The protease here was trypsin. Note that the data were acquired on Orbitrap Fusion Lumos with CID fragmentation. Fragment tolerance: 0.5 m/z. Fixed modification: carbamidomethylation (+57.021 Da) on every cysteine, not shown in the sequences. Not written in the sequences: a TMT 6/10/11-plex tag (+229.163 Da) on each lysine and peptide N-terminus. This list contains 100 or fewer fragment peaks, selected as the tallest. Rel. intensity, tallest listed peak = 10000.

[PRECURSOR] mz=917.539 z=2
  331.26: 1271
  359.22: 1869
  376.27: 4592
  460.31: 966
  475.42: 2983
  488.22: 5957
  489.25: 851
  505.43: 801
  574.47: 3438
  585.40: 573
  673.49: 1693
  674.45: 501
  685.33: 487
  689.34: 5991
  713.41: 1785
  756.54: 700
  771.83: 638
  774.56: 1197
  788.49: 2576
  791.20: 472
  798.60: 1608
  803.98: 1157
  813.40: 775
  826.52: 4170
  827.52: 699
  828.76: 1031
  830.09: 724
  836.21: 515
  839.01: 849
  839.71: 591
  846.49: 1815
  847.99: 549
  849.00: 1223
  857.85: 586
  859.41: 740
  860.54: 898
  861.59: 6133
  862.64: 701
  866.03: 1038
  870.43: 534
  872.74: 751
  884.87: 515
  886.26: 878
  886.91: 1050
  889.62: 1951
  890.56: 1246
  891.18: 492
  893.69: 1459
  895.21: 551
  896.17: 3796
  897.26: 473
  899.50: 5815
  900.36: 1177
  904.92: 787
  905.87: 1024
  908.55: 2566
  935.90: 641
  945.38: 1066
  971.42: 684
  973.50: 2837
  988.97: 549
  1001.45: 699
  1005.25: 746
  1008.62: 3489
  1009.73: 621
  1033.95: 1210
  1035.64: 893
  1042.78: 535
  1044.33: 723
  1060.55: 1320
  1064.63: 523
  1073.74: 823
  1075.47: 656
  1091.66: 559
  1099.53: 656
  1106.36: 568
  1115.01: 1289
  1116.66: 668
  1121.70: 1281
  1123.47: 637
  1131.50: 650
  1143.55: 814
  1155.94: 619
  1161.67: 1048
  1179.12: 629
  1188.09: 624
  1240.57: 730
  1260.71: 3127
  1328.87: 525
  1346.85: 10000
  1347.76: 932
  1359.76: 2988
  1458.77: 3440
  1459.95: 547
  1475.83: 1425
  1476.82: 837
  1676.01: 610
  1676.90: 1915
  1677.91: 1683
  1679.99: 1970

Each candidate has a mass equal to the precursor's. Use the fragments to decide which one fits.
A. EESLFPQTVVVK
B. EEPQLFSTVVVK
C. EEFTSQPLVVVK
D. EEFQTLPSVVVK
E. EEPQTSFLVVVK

The answer is EEPQLFSTVVVK, option B.

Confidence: firm, 99%
Marked peaks: 331.26: a1, 359.22: b1, 376.27: y1, 460.31: a2, 475.42: y2, 488.22: b2, 489.25: b2 isotope, 574.47: y3, 585.40: b3, 673.49: y4, 674.45: y4 isotope, 685.33: a4, 713.41: b4, 756.54: y5-H2O, 774.56: y5, 826.52: b5, 827.52: b5 isotope, 861.59: y6, 862.64: y6 isotope, 908.55: prec-H2O 2+, 973.50: b6, 1008.62: y7, 1009.73: y7 isotope, 1060.55: b7, 1121.70: y8, 1143.55: b8-H2O, 1161.67: b8, 1260.71: b9, 1328.87: y10-H2O, 1346.85: y10, 1347.76: y10 isotope, 1359.76: b10, 1458.77: b11, 1459.95: b11 isotope, 1475.83: y11, 1476.82: y11 isotope